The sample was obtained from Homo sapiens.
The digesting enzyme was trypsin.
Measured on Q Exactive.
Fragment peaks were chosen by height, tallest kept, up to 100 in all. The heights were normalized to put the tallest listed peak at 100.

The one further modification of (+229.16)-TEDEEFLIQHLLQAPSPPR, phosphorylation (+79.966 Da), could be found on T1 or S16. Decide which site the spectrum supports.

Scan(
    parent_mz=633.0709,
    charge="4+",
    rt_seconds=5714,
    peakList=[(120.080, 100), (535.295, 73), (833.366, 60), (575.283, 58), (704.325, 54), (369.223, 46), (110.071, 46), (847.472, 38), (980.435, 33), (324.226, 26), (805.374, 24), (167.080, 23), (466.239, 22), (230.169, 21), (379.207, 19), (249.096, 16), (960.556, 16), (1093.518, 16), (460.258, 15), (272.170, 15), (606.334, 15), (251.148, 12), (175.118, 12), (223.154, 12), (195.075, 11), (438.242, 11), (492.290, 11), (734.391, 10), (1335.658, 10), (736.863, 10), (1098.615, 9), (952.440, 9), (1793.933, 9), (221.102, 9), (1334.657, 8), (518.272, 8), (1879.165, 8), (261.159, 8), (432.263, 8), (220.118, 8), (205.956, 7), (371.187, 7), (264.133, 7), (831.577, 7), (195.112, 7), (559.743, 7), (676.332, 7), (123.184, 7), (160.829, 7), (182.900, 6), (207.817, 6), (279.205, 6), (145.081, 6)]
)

Position of the modification: S16. Written out: (+229.16)-TEDEEFLIQHLLQAPS(+79.97)PPR. On the basis of b(3) at 575.283, b(4) at 704.325 and b(5) at 833.366, the site that fits is S16, not T1.

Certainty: confident, 99%
Annotated peaks: 110.07 Imm-H | 120.08 Imm-F | 175.12 y(1) | 195.11 internal-PP | 223.15 internal-HL-28 | 230.17 whole tag | 251.15 internal-HL | 261.16 internal-FL | 272.17 y(2) | 369.22 y(3) | 379.21 internal-IQH | 432.26 a(2) | 438.24 y(4)-98 | 460.26 b(2) | 492.29 internal-LIQH | 535.30 y(5)-98 | 575.28 b(3) | 606.33 y(6)-98 | 676.33 a(4) | 704.33 b(4) | 734.39 y(7)-98 | 805.37 a(5) | 833.37 b(5) | 847.47 y(8)-98 | 952.44 a(6) | 960.56 y(9)-98 | 980.44 b(6) | 1093.52 b(7) | 1334.66 b(9) | 1335.66 b(9)+i